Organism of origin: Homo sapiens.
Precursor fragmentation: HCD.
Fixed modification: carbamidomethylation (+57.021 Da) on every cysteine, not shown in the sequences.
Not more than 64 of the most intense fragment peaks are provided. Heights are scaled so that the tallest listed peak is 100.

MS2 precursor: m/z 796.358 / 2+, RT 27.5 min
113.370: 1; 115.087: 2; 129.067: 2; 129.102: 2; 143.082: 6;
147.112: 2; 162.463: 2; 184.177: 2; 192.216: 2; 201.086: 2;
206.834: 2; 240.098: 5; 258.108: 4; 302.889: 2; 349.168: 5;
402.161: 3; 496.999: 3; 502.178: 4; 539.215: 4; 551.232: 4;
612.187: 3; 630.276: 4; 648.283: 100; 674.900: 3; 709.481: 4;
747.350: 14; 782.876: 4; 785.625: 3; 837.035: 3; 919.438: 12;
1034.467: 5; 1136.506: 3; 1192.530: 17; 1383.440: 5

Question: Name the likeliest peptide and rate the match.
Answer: AAEQGTDTAVPSDSDK
Posterior probability: 99%
Runners-up: none

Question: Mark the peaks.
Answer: y6 648.283 | y12 1192.530 | y7 747.350 | y9 919.438 | b2 143.082 | y3 349.168 | int. EQ-H2O 240.098 | y10 1034.467 | int. EQ 258.108 | int. PSDSD 502.178 | y5 551.232 | y6-H2O 630.276 | int. QGTD 402.161 | a2 115.087 | y1-H2O 129.102 | int. AE 201.086 | y1 147.112

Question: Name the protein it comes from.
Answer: Heat shock 70 kDa protein 4 (HSPA4, P34932), residues 817 to 832.